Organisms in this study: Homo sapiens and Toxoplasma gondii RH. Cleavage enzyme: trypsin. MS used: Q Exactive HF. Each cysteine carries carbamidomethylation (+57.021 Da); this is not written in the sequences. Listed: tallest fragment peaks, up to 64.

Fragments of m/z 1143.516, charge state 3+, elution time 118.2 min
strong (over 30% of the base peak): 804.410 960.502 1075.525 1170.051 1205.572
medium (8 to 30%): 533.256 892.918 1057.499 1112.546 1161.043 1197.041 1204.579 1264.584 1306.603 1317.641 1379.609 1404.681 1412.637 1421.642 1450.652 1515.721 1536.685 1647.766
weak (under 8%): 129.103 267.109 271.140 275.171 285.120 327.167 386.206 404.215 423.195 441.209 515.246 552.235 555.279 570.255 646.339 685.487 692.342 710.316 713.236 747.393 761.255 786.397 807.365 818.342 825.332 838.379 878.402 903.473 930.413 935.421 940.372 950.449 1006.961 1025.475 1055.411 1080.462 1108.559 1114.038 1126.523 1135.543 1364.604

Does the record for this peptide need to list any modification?
No, there is none to report.

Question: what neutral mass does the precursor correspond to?
The value is 3427.526 Da, the product of (m/z − 1.00728) and 3.

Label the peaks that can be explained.
129.103,a(2)
271.140,b(3)
275.171,y(3)
327.167,internal PQT
386.206,y(4)-H2O
404.215,y(4)
441.209,b(5)-H2O
515.246,y(5)-H2O
533.256,y(5)
555.279,internal PQTLD
570.255,b(6)-H2O
646.339,y(6)
747.393,y(7)
786.397,y(8)-H2O
804.410,y(8)
892.918,y(17)++
903.473,y(9)
940.372,b(18)-NH3++
960.502,y(10)
1057.499,y(20)++
1075.525,y(11)
1161.043,y(22)-H2O++
1170.051,y(22)++
1204.579,y(12)
1205.572,y(23)++
1306.603,y(25)++
1317.641,y(13)
1404.681,y(14)
1412.637,y(27)-NH3++
1515.721,y(15)-NH3
1647.766,y(16)

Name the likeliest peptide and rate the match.
GVNSTENDSDAPQTLDHDQSLEDGVGTLEEAGK
Confidence in the match: secure

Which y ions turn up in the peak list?
y3, y4, y5, y6, y7, y8, y9, y10, y11, y12, y13, y14, y16, y17, y20, y22, y23 and y25.

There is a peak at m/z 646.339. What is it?
m/z 646.339 is due to y(6), that is, the last 6 residues (LEEAGK), charge 1+.

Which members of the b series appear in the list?
b3.

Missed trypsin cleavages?
None were missed.